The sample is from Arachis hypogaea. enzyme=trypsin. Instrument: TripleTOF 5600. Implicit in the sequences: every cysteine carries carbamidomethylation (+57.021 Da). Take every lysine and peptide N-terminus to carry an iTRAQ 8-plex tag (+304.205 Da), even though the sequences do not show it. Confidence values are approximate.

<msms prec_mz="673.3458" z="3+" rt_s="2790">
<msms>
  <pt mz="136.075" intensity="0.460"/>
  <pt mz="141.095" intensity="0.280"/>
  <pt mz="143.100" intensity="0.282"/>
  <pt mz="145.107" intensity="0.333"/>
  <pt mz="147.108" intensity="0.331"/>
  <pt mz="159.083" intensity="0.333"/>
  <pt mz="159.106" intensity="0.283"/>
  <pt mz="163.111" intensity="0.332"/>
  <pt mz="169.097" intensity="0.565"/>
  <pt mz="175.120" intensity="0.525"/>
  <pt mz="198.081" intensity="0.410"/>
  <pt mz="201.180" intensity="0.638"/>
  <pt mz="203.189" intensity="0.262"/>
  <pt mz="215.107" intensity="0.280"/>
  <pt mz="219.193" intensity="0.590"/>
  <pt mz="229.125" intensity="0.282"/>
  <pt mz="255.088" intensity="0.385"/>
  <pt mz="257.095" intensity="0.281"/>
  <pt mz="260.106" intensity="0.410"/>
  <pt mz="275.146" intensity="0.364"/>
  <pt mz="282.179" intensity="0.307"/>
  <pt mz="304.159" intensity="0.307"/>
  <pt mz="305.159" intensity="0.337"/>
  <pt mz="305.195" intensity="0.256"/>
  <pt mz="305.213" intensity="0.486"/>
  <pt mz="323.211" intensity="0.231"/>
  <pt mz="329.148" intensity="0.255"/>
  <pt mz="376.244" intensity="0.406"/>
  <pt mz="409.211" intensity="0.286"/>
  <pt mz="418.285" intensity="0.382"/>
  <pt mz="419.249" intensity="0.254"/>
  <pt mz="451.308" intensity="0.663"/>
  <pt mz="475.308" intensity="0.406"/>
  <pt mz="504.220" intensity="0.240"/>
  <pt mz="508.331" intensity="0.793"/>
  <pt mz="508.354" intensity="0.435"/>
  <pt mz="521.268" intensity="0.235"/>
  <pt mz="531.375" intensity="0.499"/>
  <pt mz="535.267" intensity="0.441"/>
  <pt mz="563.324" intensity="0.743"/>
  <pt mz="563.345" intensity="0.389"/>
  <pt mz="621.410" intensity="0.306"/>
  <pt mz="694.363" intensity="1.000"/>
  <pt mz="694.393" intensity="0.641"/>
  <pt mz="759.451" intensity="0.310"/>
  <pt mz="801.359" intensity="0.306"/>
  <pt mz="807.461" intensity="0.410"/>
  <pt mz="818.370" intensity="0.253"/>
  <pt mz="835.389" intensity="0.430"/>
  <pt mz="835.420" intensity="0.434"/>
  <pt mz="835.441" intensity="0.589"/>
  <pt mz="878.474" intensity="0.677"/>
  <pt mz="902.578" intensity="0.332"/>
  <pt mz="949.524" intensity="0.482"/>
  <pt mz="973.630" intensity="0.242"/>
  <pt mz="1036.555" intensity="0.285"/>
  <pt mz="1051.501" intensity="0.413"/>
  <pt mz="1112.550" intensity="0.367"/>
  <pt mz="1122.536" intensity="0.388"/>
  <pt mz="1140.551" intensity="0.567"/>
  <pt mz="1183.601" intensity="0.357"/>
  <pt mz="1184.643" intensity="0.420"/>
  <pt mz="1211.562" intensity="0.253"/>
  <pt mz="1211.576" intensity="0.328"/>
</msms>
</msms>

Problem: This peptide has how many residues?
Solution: Residues: 16.

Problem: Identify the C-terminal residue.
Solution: Arginine, symbol R.

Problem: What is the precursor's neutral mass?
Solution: 2017.016 Da, i.e. (m/z − 1.00728) × 3.

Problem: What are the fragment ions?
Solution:
y1+: 175.120
y5+: 563.324
y6+: 694.363
y7+: 807.461
y8+: 878.474
y9+: 949.524
y10+: 1036.555
y11+: 1183.601
b5+: 835.420
b7++: 535.267
b8+: 1140.551
b9+: 1211.576
y2-NH3+: 305.159
b5-H2O++: 409.211
b7-H2O+: 1051.501
b8-H2O+: 1122.536
int(MGA): 260.106
whole tag: 305.213

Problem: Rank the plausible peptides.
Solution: {"RDGSDFSAAIMGALFR": "very strong"}

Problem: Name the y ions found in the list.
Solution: y1, y5, y6, y7, y8, y9, y10 and y11.

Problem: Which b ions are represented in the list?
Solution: b5, b7, b8 and b9.

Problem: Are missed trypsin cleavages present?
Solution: The peptide has 1, after R1.

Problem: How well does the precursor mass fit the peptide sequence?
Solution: That is an error of -10.0 ppm, since the calculated m/z is 673.3525.